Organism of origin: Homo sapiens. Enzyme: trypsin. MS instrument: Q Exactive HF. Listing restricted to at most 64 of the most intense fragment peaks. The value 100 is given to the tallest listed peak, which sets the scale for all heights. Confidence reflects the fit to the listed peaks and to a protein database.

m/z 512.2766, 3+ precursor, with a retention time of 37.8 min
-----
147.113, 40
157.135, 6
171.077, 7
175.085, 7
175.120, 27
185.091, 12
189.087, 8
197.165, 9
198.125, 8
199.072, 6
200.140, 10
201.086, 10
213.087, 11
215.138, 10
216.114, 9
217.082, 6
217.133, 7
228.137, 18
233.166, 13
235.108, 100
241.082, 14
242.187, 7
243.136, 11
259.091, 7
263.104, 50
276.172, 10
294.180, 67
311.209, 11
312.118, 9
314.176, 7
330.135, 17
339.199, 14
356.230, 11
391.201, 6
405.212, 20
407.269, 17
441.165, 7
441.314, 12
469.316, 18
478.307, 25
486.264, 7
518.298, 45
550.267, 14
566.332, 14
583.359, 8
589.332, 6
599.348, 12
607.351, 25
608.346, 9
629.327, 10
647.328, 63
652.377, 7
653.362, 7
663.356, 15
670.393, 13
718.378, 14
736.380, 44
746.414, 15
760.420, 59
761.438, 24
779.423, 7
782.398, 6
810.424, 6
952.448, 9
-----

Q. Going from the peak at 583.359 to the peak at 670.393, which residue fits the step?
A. A residue mass of 87.032, that of serine (S), matches the observed gap of 87.034.

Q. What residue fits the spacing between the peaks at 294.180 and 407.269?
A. Observed difference: 113.089. Matching residue: leucine or isoleucine (L/I). Residue mass: 113.084.

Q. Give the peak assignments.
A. y(1) +K (147.113) | y(2) +F (294.180) | y(3) +L (407.269) | y(4) +A (478.307) | y(5) +E (607.351) | y(6) +E (736.380) | y(8) +SE (952.448) | y(11)²⁺ +NLN (647.328) | b(2) +KI (242.187) | b(3) +N (356.230) | b(4) +L (469.316) | b(5) +N (583.359) | b(6) +S (670.393) | y(2)-H2O (276.172) | y(5)-H2O (589.332) | y(6)-H2O (718.378) | b(3)-NH3 (339.199) | b(5)-NH3 (566.332) | b(6)-H2O (652.377) | b(6)-NH3 (653.362) | b(7)-NH3 (782.398)

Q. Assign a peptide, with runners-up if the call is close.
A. KINLNSEEEALFK
Confidence in the match: 0.99